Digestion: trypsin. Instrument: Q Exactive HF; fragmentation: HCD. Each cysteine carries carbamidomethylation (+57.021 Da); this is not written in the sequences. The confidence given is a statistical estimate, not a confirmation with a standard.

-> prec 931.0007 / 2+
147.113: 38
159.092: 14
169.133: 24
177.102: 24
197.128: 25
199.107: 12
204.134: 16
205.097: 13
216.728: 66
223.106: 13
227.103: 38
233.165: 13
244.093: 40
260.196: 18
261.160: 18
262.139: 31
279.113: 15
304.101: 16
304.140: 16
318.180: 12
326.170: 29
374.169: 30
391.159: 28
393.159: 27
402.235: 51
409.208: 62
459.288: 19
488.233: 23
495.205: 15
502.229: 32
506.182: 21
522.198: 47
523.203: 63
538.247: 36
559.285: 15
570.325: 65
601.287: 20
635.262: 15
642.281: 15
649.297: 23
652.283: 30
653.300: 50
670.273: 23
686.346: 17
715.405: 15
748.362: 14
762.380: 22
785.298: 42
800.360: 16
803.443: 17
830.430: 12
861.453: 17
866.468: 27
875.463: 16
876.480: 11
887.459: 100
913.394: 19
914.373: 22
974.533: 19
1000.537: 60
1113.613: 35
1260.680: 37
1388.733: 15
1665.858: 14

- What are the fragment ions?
  147.113 (y(1) +K); 260.196 (y(2) +L); 459.288 (y(4) +AQ); 715.405 (y(7) +NAA); 830.430 (y(8) +D); 887.459 (y(9) +G); 1000.537 (y(10) +I); 1113.613 (y(11) +L); 1260.680 (y(12) +F); 1388.733 (y(13) +Q); 197.128 (b(2) +VP); 326.170 (b(3) +E); 601.287 (b(5) +FQ); 748.362 (b(6) +F); 861.453 (b(7) +L); 974.533 (b(8) +I); 169.133 (a(2)); 374.169 (internal PEF); 502.229 (internal PEFQ); 649.297 (internal PEFQF); 762.380 (internal PEFQFL)

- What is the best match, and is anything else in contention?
  VPEFQFLIGDNAAAQLK
Estimated confidence: confident, 99%

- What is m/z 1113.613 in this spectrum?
  That peak, m/z 1113.613, is y(11): the last 11 residues (LIGDNAAAQLK), charge 1+.

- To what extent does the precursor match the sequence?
  Against the calculated m/z of 930.9964, the error is +4.7 ppm.

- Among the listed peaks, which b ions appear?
  b2, b3, b5, b6, b7 and b8.